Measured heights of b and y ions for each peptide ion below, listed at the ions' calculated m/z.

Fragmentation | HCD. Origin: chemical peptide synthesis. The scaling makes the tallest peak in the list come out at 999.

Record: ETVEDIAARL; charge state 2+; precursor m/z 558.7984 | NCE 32
132.10 30 y1
231.10 160 b2
288.20 80 y2
330.17 40 b3
359.24 190 y3
430.28 709 y4
443.75 10 y8 2+
459.21 10 b4
543.36 470 y5
574.24 20 b5
658.39 809 y6
787.43 999 y7
886.50 440 y8
987.55 40 y9

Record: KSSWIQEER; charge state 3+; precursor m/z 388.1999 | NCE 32
175.12 799 y1
216.13 130 b2
245.13 40 b4 2+
303.17 60 b3
304.16 799 y2
433.20 749 y3
474.23 20 y7 2+
489.25 470 b4
561.26 999 y4
602.33 70 b5
674.35 60 y5

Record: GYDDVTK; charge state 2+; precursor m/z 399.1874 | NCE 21
147.11 30 y1
221.09 170 b2
248.16 70 y2
336.12 20 b3
347.23 40 y3
370.68 120 y6 2+
462.26 90 y4
577.28 999 y5

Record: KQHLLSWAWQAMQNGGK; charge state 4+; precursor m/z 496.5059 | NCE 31
132.08 80 b3 3+
147.11 170 y1
204.13 40 y2
254.16 20 b4 2+
257.16 30 b2
261.16 200 y3
310.70 30 b5 2+
317.65 30 y6 2+
354.21 30 b6 2+
375.20 340 y4
384.21 80 b9 3+
394.22 80 b3
447.25 230 b7 2+
482.77 779 b8 2+
503.26 380 y5
507.30 140 b4
575.81 250 b9 2+
620.39 100 b5
634.30 699 y6
639.84 100 b10 2+
675.36 100 b11 2+
705.33 999 y7
707.42 60 b6
833.39 120 y8
893.50 100 b7
964.54 260 b8
1150.62 20 b9

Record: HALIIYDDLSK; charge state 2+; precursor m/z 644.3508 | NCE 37
147.11 150 y1
209.10 999 b2
234.14 350 y2
322.19 360 b3
347.23 150 y3
435.27 300 b4
462.26 150 y4
548.36 170 b5
577.28 100 y5
711.42 30 b6
740.35 160 y6
826.45 20 b7
853.43 120 y7
941.47 100 b8
966.51 70 y8
1079.60 80 y9
1150.64 50 y10

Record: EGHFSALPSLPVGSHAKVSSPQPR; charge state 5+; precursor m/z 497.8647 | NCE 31
175.12 40 y1
249.15 100 y4 2+
272.17 130 y2
324.13 80 b3
371.68 20 b7 2+
400.23 40 y3
449.76 20 y8 2+
471.20 50 b4
482.93 330 y14 3+
485.28 20 y9 2+
497.28 450 y4
520.26 10 b10 2+
520.63 30 y15 3+
553.81 60 y10 2+
558.23 50 b5
568.79 10 b11 2+
581.99 190 y17 3+
597.32 40 y11 2+
618.32 10 b12 2+
625.83 200 y12 2+
629.27 460 b6
671.35 200 y6
675.37 140 y13 2+
690.35 20 b14 2+
723.89 999 y14 2+
742.35 190 b7
770.42 120 y7
780.44 110 y15 2+
823.95 180 y16 2+
898.51 90 y8
951.50 10 b19 2+
969.55 60 y9
1106.61 10 y10
1250.66 20 y12

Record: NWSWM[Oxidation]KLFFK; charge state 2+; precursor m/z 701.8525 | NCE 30
147.11 500 y1
294.18 509 y2
301.13 799 b2
388.16 80 b3
441.25 210 y3
508.28 60 y7 2+
551.79 190 y8 2+
554.33 190 y4
644.83 310 y9 2+
682.43 200 y5
829.46 160 y6
962.46 150 b7
1015.54 320 y7
1102.58 999 y8
1109.52 150 b8

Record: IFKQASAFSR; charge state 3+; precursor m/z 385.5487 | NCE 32
175.12 160 y1
262.15 220 y2
409.22 390 y3
447.74 120 y8 2+
480.26 340 y4
517.31 50 b4
567.29 360 y5
638.33 649 y6
766.38 999 y7

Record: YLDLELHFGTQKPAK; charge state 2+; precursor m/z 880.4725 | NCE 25
147.11 100 y1
218.15 40 y2
277.15 100 b2
315.20 999 y3
392.18 360 b3
443.30 170 y4
505.27 60 b4
507.28 70 y9 2+
563.82 60 y10 2+
628.34 90 y11 2+
634.31 270 b5
672.40 60 y6
684.89 529 y12 2+
729.43 350 y7
742.40 400 y13 2+
747.39 170 b6
771.90 40 b13 2+
798.94 40 y14 2+
807.42 130 b14 2+
876.49 440 y8
884.45 370 b7
1013.55 599 y9
1031.52 210 b8
1088.54 50 b9
1126.64 350 y10
1255.68 120 y11
1317.65 110 b11
1368.76 40 y12
1445.74 500 b12
1483.79 110 y13

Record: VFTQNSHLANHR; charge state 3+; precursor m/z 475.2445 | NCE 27
175.12 30 y1
247.14 100 b2
312.18 10 y2
374.20 10 y6 2+
417.72 10 y7 2+
426.22 30 y3
474.74 80 y8 2+
497.26 80 y4
538.77 70 y9 2+
589.29 999 y10 2+
590.29 170 b5
610.34 50 y5
662.83 390 y11 2+
747.40 30 y6
834.43 20 y7
948.48 30 y8

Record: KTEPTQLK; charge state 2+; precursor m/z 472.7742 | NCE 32
147.11 250 y1
230.15 100 b2
260.20 162 y2
359.19 87 b3
586.36 787 y5
685.35 100 b6
715.40 362 y6
798.44 200 b7
816.45 999 y7

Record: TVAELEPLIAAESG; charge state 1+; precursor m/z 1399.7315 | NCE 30
401.20 490 b4
514.29 380 b5
643.33 719 b6
740.38 200 b7
757.41 999 y8
853.47 470 b8
966.55 260 b9
1037.59 290 b10

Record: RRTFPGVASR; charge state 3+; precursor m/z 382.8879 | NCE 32
157.11 150 b2 2+
167.10 20 y3 2+
175.12 509 y1
207.63 200 b3 2+
216.63 20 y4 2+
262.15 110 y2
281.17 90 b4 2+
293.67 360 y6 2+
329.69 40 b5 2+
333.19 589 y3
358.20 190 b6 2+
367.20 10 y7 2+
407.74 240 b7 2+
414.26 30 b3
432.26 290 y4
443.26 270 b8 2+
486.77 160 b9 2+
489.28 999 y5
495.78 270 y9 2+
561.33 20 b4
586.33 629 y6
715.40 30 b6
733.40 110 y7
814.47 20 b7
834.45 50 y8
885.51 10 b8

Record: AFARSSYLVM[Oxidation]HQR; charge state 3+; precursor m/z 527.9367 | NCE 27
175.12 222 y1
294.14 222 y4 2+
303.18 333 y2
343.67 333 y5 2+
400.22 111 y6 2+
440.24 666 y3
448.73 222 b8 2+
498.27 111 b9 2+
587.27 888 y4
620.32 111 b6
682.35 333 y11 2+
686.34 555 y5
755.88 222 y12 2+
783.38 888 b7
896.46 999 b8
995.53 333 b9